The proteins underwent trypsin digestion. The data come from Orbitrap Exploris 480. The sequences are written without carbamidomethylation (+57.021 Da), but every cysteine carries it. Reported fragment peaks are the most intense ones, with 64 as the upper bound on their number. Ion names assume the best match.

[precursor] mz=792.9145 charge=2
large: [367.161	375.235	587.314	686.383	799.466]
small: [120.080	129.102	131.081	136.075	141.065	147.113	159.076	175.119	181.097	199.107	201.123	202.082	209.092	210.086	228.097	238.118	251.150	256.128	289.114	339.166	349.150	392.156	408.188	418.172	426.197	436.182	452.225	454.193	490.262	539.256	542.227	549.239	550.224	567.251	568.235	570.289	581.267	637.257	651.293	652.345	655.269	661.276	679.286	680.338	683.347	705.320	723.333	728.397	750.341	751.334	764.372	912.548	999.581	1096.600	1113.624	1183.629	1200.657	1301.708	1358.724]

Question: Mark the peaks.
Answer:
ion	m/z
internal-GT-CO	131.081
internal-GT-H2O	141.065
internal-GT	159.076
y1	175.119
a2	199.107
internal-SL	201.123
internal-SN	202.082
b2-H2O	209.092
a3	256.128
internal-SNS	289.114
b4-H2O	367.161
y3	375.235
b5-H2O	454.193
y4	490.262
b6-H2O	568.235
y5-NH3	570.289
y5	587.314
b7-H2O	655.269
y6	686.383
y14++	728.397
y7	799.466
y8	912.548
y9	999.581
y10-NH3	1096.600
y10	1113.624
y11-NH3	1183.629
y11	1200.657
y12	1301.708
y13	1358.724

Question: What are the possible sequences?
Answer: EPGTSNSLLVPDSLR
ID confidence: 99%

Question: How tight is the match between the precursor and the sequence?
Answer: The computed m/z is 792.9150; the error is therefore -0.7 ppm.

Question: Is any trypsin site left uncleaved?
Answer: Missed cleavages: none.